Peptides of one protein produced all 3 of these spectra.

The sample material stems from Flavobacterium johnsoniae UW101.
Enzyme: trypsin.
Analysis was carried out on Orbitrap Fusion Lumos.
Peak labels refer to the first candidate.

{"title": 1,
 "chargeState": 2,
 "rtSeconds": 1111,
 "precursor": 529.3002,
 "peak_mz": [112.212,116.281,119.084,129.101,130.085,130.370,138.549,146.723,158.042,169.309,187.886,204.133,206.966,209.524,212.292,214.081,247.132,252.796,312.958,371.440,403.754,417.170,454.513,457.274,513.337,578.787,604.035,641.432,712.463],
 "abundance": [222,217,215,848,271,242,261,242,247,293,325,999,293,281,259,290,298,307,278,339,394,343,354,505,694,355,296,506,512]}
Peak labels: 129.101 (y(1)-H2O) | 130.085 (y(1)-NH3) | 204.133 (y(2)) | 214.081 (b(3)-H2O) | 417.170 (b(5)) | 457.274 (y(9)(2+)) | 513.337 (y(5)) | 641.432 (y(6)) | 712.463 (y(7))
Hits:
1) GSSNAKPVLGK: 0.99

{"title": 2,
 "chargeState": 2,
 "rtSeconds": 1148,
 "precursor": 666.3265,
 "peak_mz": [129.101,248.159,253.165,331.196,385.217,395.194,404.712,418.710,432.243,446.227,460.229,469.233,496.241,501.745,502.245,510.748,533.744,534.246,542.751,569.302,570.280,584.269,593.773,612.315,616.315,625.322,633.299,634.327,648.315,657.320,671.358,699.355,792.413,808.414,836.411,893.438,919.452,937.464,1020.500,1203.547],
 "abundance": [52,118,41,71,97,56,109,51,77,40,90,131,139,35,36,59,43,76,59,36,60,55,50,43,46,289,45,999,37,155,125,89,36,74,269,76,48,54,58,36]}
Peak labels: 129.101 (y(1)-H2O) | 248.159 (y(2)) | 253.165 (b(2)-NH3) | 331.196 (y(3)-CH4SO) | 385.217 (b(3)) | 395.194 (y(3)) | 418.710 (b(6)(2+)) | 432.243 (y(4)-CH4SO) | 460.229 (b(7)-H2O(2+)) | 469.233 (b(7)(2+)) | 496.241 (y(4)) | 533.744 (b(8)-H2O(2+)) | 542.751 (b(8)(2+)) | 569.302 (y(5)-CH4SO) | 584.269 (b(9)-H2O(2+)) | 633.299 (y(5)) | 634.327 (precursor-CH4SO(2+)) | 657.320 (precursor-H2O(2+)) | 671.358 (a(5)) | 699.355 (b(5)) | 808.414 (a(6)) | 836.411 (b(6)) | 919.452 (b(7)-H2O) | 937.464 (b(7)) | 1020.500 (b(8)-CH4SO)
Hits:
1) IRDQWHTM(+15.99)TK: 0.99

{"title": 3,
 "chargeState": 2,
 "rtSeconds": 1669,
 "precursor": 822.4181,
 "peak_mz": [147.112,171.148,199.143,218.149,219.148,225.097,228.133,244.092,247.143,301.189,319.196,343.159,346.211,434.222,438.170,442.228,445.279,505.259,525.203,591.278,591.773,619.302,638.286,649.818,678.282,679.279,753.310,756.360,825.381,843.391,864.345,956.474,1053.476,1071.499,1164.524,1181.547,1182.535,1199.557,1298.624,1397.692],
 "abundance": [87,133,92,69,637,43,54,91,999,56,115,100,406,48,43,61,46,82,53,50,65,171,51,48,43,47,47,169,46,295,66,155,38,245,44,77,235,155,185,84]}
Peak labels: 147.112 (y(1)) | 171.148 (internal VV-CO) | 199.143 (internal VV) | 218.149 (y(2)) | 219.148 (a(2)) | 225.097 (internal SH) | 228.133 (internal VQ) | 244.092 (internal QD) | 247.143 (b(2)) | 301.189 (y(3)-H2O) | 319.196 (y(3)) | 343.159 (internal VQD) | 346.211 (b(3)) | 434.222 (y(4)) | 438.170 (internal HNAD) | 442.228 (internal VVQD) | 445.279 (b(4)) | 505.259 (y(5)) | 591.278 (y(11)-H2O(2+)) | 591.773 (y(11)-NH3(2+)) | 619.302 (y(6)) | 649.818 (y(12)(2+)) | 756.360 (y(7)) | 825.381 (y(8)-H2O) | 843.391 (y(8)) | 956.474 (y(9)) | 1071.499 (y(10)) | 1181.547 (y(11)-H2O) | 1182.535 (y(11)-NH3) | 1199.557 (y(11)) | 1298.624 (y(12)) | 1397.692 (y(13))
Hits:
1) FVVVQDISHNADTAK: 0.99

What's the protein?
Assimilatory nitrate reductase (NADH) beta subunit / assimilatory nitrate reductase (NADH) alpha subunit apoprotein (Fjoh_4633, A5FAY2).

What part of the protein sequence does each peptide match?
FVVVQDISHNADTAK (425-439), IRDQWHTMTK (589-598), GSSNAKPVLGK (1109-1119).

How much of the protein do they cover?
Covered: 36 of 1171 residues = 3%.